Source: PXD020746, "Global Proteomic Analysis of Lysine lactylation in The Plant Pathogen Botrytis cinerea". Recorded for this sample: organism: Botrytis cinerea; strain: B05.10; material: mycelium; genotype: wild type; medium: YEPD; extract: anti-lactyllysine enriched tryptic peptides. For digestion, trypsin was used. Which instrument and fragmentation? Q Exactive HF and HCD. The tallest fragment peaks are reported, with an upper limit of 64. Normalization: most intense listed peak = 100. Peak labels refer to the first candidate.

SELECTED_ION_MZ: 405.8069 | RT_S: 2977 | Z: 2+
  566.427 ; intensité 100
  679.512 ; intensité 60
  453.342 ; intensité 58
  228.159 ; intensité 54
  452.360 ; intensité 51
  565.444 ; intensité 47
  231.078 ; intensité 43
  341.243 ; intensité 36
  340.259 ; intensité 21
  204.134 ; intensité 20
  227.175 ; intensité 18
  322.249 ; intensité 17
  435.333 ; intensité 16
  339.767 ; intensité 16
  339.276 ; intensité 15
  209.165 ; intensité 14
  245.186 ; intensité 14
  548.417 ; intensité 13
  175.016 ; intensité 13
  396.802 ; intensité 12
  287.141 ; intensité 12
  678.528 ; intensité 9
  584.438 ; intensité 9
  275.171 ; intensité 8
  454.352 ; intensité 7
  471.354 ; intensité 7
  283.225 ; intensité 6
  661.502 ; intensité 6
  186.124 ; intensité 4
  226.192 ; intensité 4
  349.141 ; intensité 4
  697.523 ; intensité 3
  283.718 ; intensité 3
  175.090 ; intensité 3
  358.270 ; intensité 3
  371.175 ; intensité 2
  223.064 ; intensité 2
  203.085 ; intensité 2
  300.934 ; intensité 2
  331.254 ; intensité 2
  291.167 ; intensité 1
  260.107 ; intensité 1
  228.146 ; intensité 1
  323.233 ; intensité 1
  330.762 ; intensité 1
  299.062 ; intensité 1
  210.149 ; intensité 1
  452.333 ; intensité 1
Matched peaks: no assignments
Rank 1: no reliable match
Precursor neutral mass: 809.599 Da